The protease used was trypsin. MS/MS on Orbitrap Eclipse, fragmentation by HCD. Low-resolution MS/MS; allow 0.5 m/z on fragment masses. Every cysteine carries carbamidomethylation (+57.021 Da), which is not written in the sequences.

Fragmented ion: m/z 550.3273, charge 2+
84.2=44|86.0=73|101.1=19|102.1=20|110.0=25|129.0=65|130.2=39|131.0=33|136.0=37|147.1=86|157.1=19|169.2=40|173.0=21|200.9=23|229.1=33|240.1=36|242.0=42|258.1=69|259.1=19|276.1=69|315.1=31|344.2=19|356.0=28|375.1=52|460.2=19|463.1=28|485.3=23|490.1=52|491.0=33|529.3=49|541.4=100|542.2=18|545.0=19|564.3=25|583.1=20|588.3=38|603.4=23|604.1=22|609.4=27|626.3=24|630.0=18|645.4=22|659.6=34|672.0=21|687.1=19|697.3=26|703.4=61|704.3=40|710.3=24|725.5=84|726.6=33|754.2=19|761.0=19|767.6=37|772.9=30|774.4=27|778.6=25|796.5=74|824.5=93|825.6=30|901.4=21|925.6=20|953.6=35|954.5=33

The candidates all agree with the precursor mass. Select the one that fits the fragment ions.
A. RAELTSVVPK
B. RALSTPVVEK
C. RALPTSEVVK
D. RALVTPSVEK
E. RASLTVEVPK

Option B. Looking at matched b and y ions, we get 4 for A, 9 for B, 3 for C, 7 for D and 5 for E.

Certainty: 99%
Identified fragments:
* 86.0 = Imm-L/I
* 129.0 = a1 or y1-H2O
* 147.1 = y1
* 276.1 = y2
* 375.1 = y3
* 529.3 = b5
* 541.4 = precursor-H2O++
* 609.4 = b6-NH3
* 626.3 = b6
* 725.5 = b7
* 726.6 = b7 13C
* 824.5 = b8
* 825.6 = b8 13C
* 925.6 = y9-H2O or a9
* 953.6 = b9